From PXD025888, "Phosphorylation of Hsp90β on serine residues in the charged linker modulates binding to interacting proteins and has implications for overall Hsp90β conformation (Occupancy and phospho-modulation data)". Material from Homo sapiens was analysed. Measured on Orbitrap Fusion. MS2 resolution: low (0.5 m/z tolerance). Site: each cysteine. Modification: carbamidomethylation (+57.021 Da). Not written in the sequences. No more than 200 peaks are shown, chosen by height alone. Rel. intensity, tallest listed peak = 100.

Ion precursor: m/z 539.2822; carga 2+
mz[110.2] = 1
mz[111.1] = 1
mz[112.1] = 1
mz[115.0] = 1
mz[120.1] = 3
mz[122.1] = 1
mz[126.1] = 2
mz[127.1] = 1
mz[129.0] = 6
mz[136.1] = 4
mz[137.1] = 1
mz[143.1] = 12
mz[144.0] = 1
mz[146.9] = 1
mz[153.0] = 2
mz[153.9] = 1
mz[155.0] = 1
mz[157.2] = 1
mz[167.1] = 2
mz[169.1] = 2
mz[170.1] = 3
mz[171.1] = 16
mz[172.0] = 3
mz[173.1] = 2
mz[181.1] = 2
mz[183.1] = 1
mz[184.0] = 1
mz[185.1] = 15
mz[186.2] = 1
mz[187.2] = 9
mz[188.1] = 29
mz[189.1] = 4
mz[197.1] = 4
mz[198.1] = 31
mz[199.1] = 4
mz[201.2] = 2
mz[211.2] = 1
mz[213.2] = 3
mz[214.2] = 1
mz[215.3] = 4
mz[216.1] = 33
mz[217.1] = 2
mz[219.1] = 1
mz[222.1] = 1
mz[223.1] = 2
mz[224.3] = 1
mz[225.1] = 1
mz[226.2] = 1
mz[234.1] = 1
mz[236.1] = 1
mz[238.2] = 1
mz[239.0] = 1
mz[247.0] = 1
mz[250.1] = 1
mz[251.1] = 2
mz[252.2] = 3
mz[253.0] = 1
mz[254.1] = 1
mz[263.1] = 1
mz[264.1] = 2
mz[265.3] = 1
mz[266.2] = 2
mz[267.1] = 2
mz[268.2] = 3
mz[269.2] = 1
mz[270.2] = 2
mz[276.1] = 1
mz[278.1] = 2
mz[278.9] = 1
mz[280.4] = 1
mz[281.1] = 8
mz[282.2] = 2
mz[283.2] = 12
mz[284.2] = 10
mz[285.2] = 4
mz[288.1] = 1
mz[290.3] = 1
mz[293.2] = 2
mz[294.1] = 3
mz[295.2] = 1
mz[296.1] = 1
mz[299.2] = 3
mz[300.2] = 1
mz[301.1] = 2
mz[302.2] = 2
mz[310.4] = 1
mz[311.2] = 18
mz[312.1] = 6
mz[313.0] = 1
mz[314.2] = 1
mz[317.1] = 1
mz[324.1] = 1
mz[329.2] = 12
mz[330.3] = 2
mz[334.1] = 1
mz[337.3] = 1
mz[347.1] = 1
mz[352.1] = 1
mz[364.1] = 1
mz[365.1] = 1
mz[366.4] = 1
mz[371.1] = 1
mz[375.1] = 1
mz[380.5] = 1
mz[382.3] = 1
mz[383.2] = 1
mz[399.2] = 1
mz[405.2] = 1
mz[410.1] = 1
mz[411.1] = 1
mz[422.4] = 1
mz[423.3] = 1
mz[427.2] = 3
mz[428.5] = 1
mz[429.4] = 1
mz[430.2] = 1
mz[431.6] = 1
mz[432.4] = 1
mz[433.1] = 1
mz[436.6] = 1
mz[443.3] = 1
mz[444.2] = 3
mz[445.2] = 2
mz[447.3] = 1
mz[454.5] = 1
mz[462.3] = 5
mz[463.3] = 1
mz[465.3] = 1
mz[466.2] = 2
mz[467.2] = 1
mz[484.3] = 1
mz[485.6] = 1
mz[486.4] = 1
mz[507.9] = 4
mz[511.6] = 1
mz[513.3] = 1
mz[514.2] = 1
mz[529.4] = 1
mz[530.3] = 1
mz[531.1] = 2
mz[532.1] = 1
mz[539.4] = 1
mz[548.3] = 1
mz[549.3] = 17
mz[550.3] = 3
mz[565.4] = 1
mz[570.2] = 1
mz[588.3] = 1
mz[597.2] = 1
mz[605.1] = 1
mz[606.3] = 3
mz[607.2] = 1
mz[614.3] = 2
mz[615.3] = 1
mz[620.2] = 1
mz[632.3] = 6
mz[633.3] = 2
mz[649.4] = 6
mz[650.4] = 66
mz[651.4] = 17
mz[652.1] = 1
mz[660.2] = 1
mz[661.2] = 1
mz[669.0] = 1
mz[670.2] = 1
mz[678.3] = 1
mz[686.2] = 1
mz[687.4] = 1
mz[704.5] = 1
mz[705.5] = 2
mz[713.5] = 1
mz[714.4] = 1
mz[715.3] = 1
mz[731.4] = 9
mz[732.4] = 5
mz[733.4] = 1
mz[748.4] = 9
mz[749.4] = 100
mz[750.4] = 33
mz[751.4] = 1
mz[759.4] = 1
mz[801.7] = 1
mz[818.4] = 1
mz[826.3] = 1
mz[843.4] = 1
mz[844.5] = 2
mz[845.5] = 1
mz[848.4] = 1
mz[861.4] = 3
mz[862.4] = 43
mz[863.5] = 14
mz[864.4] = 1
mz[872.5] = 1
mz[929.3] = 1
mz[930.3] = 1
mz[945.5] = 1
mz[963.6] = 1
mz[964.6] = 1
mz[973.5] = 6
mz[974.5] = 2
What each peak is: 185.1 is y1 +R(+10); 299.2 is y2 +N; 462.3 is y3 +Y; 549.3 is y4 +S; 650.4 is y5 +T; 749.4 is y6 +V; 862.4 is y7 +I; 216.1 is b2 +NT; 329.2 is b3 +I; 167.1 is y1-H2O; 281.1 is y2-H2O; 444.2 is y3-H2O; 632.3 is y5-H2O; 731.4 is y6-H2O; 198.1 is b2-H2O; 311.2 is b3-H2O; 188.1 is a2; 136.1 is Imm-Y; 463.3 is y3 M+1; 550.3 is y4 M+1; 633.3 is y5-H2O M+1; 651.4 is y5 M+1; 750.4 is y6 M+1; 863.5 is y7 M+1
Peptide: NTIVTSYNR(+10)
Posterior probability: 99%
Mods: a heavy SILAC label on R9 | Chemical formula: C39[13C]6H74N10[15N]4O16 | Backbone bonds with an ion: 7 of 8 | Protein match: Aconitate hydratase, mitochondrial (ACO2, Q99798) | Position in protein: 466-474 | Species: Homo sapiens | Precursor neutral mass: 1076.550 Da | Order not fixed by the main ion series: N1-T2